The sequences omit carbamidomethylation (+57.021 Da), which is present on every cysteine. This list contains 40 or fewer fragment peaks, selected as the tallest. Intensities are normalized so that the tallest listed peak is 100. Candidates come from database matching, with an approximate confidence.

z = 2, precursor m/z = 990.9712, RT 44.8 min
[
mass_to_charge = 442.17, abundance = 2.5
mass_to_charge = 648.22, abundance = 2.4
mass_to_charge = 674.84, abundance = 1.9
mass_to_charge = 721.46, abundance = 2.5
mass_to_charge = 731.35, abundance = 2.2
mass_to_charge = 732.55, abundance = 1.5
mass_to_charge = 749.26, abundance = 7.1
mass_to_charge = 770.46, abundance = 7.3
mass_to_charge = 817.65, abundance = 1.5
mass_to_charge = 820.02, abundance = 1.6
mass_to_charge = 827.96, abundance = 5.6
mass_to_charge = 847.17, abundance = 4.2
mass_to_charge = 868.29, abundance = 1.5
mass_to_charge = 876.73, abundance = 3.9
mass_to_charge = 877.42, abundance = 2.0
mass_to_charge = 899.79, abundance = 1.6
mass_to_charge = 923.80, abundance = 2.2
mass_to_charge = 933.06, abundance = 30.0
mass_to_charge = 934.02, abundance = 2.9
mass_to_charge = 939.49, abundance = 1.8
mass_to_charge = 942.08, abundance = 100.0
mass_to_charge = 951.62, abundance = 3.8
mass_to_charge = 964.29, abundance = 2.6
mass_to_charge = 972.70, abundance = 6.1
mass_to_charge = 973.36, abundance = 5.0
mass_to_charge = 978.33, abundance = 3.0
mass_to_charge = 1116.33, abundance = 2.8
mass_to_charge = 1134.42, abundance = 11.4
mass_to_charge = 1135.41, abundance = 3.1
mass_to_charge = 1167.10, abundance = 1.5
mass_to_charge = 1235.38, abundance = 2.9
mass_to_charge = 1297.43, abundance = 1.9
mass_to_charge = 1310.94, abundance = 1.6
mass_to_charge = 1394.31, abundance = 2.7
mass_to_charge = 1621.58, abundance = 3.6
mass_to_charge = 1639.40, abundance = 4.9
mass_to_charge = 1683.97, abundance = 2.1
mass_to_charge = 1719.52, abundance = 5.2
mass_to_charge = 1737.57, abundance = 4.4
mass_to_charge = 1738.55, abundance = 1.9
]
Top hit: LDNVS[Phospho]HTPSSYIETLPK
Match confidence: 0.75
Other candidates: LDNVSHT[Phospho]PSSYIETLPK - 0.20
Labelled peaks under the best match: {"442.17": "b4", "648.22": "b6-H3PO4", "721.46": "y13-H3PO4 2+", "749.26": "b7-H3PO4", "770.46": "y13 2+", "827.96": "y15-H3PO4 2+", "847.17": "b7", "876.73": "y15 2+", "933.06": "b9-H3PO4", "934.02": "b9-H3PO4 iso1", "942.08": "p-H3PO4 2+", "1116.33": "y10-H2O", "1134.42": "y10", "1135.41": "y10 iso1", "1235.38": "y11", "1394.31": "b12", "1621.58": "y14-NH3", "1639.40": "b15-H3PO4", "1719.52": "b15-H2O", "1737.57": "b15", "1738.55": "b15 iso1"}

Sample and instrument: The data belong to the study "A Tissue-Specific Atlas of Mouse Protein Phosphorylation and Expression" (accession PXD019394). Organism: Mus musculus. Sample details: run type: fraction series; material: testis; extract: phosphopeptides, SCX-IMAC enrichment; fraction: 7. The digesting enzyme was trypsin. These are CID spectra acquired on LTQ Orbitrap. Low-resolution MS/MS; allow 0.5 m/z on fragment masses.